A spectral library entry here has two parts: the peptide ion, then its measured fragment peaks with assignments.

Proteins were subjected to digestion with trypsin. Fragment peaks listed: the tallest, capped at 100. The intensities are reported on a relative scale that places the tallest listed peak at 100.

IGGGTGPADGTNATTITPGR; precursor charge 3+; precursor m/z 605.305
129.103 2
130.087 2
141.066 3
141.103 2
143.118 3 a2
153.103 3 b2-H2O
155.082 3 int GP
158.093 4 y1-NH3
171.114 5 b2
175.120 15 y1
185.092 3 int TT-H2O
187.145 16 int TI-CO
197.129 2 int TI-H2O
198.088 4 int TN-H2O
201.107 2
203.102 2 int TT
215.140 9 int TI
216.099 2 int TN
228.135 3 b3
255.109 14 int GTN-H2O
256.092 3
273.120 9 int GTN
275.125 3
284.125 5 int PAD
312.133 7
312.168 19 y3-NH3
315.519 2
329.193 66 y3
340.199 3
341.146 5 int GPAD
342.195 3
343.158 2
358.210 4
368.193 11 b5-H2O
386.211 20
409.168 3
412.221 5
413.212 2 y4-NH3
414.210 5
415.229 2 a6
424.188 3
425.215 10 b6-H2O
430.242 90 y4
442.197 3 int PADGT
443.225 4 b6
480.225 2
481.207 2
490.731 3
499.221 3
499.307 3
526.239 4
535.248 3
538.233 4
543.326 79 y5
549.279 5
555.275 8
555.772 11
587.136 2
588.316 3
590.788 2
593.304 5 b8-H2O
595.247 5
596.286 5
596.793 13
609.773 3
613.257 3
644.373 100 y6
647.252 2
668.338 3
677.341 4 y14-H2O^2+
684.295 9
701.403 3
708.329 3 b9-H2O
709.399 11
726.343 10 b9
745.421 65 y7
753.386 3
754.384 3
765.358 3 b10-H2O
798.450 3 y8-H2O
799.448 8
816.459 14 y8
842.915 3
848.392 3
866.403 10 b11-H2O
881.427 7
882.448 4
884.410 4 b11
912.489 3 y9-H2O
930.504 4 y9
956.405 3
980.449 8 b12-H2O
998.454 4 b12
999.469 5
1012.480 12
1019.483 3
1051.497 7
1069.496 5 b13
1070.528 4
1254.584 4
Estimated confidence: secure, 99%

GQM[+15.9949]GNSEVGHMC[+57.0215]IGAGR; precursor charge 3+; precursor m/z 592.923
124.040 3
129.066 18 int GA
129.103 7
130.087 4
136.076 17
141.066 13
147.113 5
149.045 3
152.034 27
155.082 3
158.093 6 a2
160.110 2
164.119 3
166.062 5
167.093 6
169.061 56 b2-NH3
173.093 4
175.119 18 y1
186.087 52 b2
190.844 3
195.090 4
205.065 5 int M[+15.9949]G
206.092 3
209.104 6
209.140 3
210.024 4
217.082 4 int SE
219.274 3
220.109 7
221.084 8
224.103 3
232.140 7 y2
234.087 5
237.135 17
246.333 3
247.131 4
252.099 5
269.123 6 b3-CH4SO
274.189 4
284.690 3
285.009 27
285.116 3
294.181 8
298.085 4
299.062 8
300.191 4
316.096 4 b3-NH3
319.107 6 int M[+15.9949]GN
333.122 6 b3
343.168 5 y4-NH3
351.178 5
355.069 100
355.110 7
360.198 51 y4
370.135 4
391.233 20
402.197 15
415.041 4
419.264 4
435.728 4
451.208 14 y8^2+
473.285 34 y5
474.280 7
478.251 5
479.722 25 y9^2+
492.264 4
495.235 5
504.215 4
510.234 6
529.257 23 y10^2+
529.751 8
542.273 5
542.772 9
560.247 6
565.422 5
575.282 6
584.779 4 y11-H2O^2+
585.275 7
599.776 5
633.315 57 y6
637.294 42 y12^2+
681.290 5
694.318 8 y13^2+
705.307 5
713.812 5 y14-H2O^2+
714.316 19 y14-NH3^2+
722.825 58 y14^2+
747.323 5 y7-NH3
764.349 98 y7
796.342 34 y15^2+
870.465 6
901.412 18 y8
946.469 8
947.489 17
958.440 53 y9
959.432 39
1002.337 6
1057.507 24 y10
1059.494 6
1122.527 6
Estimated confidence: secure, 99%